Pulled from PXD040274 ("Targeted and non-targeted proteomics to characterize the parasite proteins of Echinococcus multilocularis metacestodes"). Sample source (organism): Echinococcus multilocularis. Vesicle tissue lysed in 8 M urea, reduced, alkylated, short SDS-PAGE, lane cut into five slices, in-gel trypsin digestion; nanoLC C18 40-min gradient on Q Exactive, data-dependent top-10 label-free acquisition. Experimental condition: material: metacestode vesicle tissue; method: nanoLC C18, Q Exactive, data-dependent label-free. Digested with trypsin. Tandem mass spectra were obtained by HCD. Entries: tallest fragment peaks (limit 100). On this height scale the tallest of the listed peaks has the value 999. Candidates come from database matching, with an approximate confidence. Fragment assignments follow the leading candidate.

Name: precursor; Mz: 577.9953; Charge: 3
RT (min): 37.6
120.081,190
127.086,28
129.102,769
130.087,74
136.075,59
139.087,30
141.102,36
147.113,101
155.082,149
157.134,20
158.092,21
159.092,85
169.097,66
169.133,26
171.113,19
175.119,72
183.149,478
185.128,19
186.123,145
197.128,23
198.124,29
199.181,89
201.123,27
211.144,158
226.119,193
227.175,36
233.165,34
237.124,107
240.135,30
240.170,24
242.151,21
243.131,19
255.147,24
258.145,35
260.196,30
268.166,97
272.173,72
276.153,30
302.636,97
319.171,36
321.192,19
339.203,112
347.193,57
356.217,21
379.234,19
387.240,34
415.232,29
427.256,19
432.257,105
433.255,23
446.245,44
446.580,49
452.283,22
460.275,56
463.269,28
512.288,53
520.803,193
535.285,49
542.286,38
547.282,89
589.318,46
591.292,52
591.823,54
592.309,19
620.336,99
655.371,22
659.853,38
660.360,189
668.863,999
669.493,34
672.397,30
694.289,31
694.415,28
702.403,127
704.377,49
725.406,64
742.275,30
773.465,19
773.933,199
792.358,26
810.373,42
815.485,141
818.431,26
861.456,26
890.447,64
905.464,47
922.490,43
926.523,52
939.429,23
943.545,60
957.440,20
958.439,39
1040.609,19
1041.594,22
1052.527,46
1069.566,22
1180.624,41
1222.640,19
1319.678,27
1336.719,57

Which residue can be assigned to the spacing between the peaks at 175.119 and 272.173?
A residue mass of 97.053, that of proline (P), matches the observed gap of 97.054.

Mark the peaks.
120.081 imm(F), 136.075 imm(Y), 158.092 y1-NH3, 169.097 b2-NH3, 175.119 y1, 186.123 b2, 255.147 y2-NH3, 268.166 internal IPG, 272.173 y2, 379.234 b4-NH3, 415.232 internal PGLF, 535.285 y8²⁺, 542.286 y4-NH3, 591.823 y9²⁺, 620.336 y10²⁺, 655.371 y5-NH3, 659.853 y11-H2O²⁺, 668.863 y11²⁺, 672.397 y5, 725.406 y12²⁺, 773.933 y13²⁺, 818.431 y6-NH3, 905.464 y7-NH3, 922.490 y7, 1052.527 y8-NH3, 1069.566 y8, 1222.640 y10-NH3, 1336.719 y11

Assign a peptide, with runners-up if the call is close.
  GKPIPGLFSYLMRPR (near certain, 99%)
Likely co-fragmented peptide: LPQILELAEK/2 at m/z 577.35, with 147.113 y1, 211.144 b2, 276.153 y2, 339.203 b3, 347.193 y3, 452.283 b4, 460.275 y4, 589.318 y5, 694.415 b6, 702.403 y6, 815.485 y7, 943.545 y8